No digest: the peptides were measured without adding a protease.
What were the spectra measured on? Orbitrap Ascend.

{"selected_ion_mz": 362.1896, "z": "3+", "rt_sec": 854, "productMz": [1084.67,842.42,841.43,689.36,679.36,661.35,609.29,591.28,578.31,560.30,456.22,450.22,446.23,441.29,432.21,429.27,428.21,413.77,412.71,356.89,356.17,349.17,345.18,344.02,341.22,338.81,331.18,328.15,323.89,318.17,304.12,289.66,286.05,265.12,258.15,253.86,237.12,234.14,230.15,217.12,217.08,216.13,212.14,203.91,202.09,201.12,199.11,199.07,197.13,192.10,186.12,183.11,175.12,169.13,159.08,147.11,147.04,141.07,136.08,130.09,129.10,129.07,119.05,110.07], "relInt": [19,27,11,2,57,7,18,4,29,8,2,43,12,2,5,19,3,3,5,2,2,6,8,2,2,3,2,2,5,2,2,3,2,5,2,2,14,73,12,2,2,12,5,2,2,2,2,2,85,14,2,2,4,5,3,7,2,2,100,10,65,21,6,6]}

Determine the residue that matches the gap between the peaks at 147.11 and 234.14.
The gap equals 87.03 and corresponds to serine (S), which has a residue mass of 87.03.

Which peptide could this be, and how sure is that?
EIYTKTDSK, probability 0.99

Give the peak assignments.
129.10 → y1-H2O
130.09 → y1-NH3
136.08 → immonium Y
147.11 → y1
199.07 → int(TD-H2O)
212.14 → int(TK-H2O)
216.13 → y2-H2O
217.08 → int(TD)
217.12 → y2-NH3
230.15 → int(TK)
234.14 → y2
237.12 → int(YT-CO)
265.12 → int(YT)
289.66 → y5++
304.12 → int(TDS)
318.17 → b5++
331.18 → y6-H2O++
345.18 → int(KTD)
349.17 → y3
412.71 → y7-H2O++
432.21 → y4-H2O
446.23 → int(TKTD)
450.22 → y4
560.30 → y5-H2O
578.31 → y5
661.35 → y6-H2O
679.36 → y6
842.42 → y7

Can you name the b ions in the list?
b5.

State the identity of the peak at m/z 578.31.
The peak at m/z 578.31 belongs to y5, i.e. the last 5 residues (KTDSK), charge 1+.